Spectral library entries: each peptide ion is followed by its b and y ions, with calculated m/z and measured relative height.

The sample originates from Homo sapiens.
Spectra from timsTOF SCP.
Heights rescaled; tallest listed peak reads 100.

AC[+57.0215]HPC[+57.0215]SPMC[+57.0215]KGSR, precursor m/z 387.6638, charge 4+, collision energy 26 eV
(1082.454,19%) <y9+> | (922.423,7%) <y8+> | (835.391,24%) <y7+> | (738.339,34%) <y6+> | (713.249,27%) <b6+> | (607.298,36%) <y5+> |
(447.267,100%) <y4+> | (418.199,48%) <y7++> | (369.673,36%) <y6++> | (319.172,83%) <y3+>

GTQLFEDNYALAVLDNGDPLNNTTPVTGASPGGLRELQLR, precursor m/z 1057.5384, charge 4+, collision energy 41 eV
(1422.690,9%) <b13+> | (1068.463,9%) <b9+> | (984.037,53%) <y19++> | (905.400,51%) <b8+> | (825.968,64%) <y16++> | (547.287,55%) <b5+> |
(400.219,100%) <b4+>

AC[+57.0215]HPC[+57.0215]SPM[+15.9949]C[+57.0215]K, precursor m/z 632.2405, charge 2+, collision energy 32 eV
(1032.406,12%) <y8+> | (957.338,18%) <b8+> | (895.347,97%) <y7+> | (810.302,24%) <b7+> | (798.294,22%) <y6+> | (713.249,21%) <b6+> |
(638.264,14%) <y5+> | (626.217,13%) <b5+> | (551.232,28%) <y4+> | (466.187,13%) <b4+> | (454.179,17%) <y3+> | (369.134,100%) <b3+> |
(307.143,20%) <y2+> | (232.075,21%) <b2+>

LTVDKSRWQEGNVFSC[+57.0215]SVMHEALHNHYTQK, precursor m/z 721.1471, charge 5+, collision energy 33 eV
(971.438,32%) <y16++> | (927.922,14%) <y15++> | (847.907,100%) <y14++> | (830.926,86%) <b14++> | (790.384,15%) <y6+> | (754.857,59%) <y12++> |
(707.857,64%) <b12++> | (689.337,52%) <y11++> | (650.836,81%) <b11++> | (520.767,53%) <y8++> | (376.219,30%) <y3+>

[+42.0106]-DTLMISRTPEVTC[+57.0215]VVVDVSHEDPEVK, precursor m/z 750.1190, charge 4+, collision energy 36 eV
(1073.032,47%) <b19++> | (960.482,71%) <b8+> | (940.437,31%) <y8+> | (806.388,19%) <y14++> | (726.372,54%) <y13++> | (676.838,74%) <y12++> |
(643.326,100%) <b11++> | (627.304,87%) <y11++> | (616.301,39%) <b5+> | (593.792,44%) <b10++> | (577.770,49%) <y10++> | (503.217,48%) <b4+> |
(472.277,65%) <y4+>

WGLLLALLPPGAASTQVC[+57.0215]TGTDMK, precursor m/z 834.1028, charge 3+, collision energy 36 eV
(1273.767,11%) <b13+> | (1202.730,36%) <b12+> | (911.396,11%) <y8+> | (880.565,30%) <b8+> | (812.328,26%) <y7+> | (810.871,100%) <y16++> |
(767.481,35%) <b7+> | (654.397,28%) <b6+> | (652.297,41%) <y6+> | (583.360,32%) <b5+> | (570.755,48%) <y10++> | (470.276,29%) <b4+> |
(456.202,36%) <y8++> | (406.667,56%) <y7++> | (393.180,28%) <y3+> | (357.192,28%) <b3+> | (244.108,42%) <b2+>

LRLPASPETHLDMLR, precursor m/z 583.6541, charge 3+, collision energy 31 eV
(1111.556,38%) <y9+> | (965.541,24%) <b9+> | (864.494,45%) <b8+> | (784.413,61%) <y6+> | (740.385,57%) <y13++> | (683.843,45%) <y12++> |
(665.859,68%) <b12++> | (647.354,62%) <y5+> | (638.398,100%) <b6+> | (608.346,71%) <b11++> | (599.798,41%) <y10++> | (551.366,47%) <b5+> |
(534.270,77%) <y4+> | (443.234,70%) <y7++> | (419.243,28%) <y3+> | (392.710,7%) <y6++> | (383.277,35%) <b3+>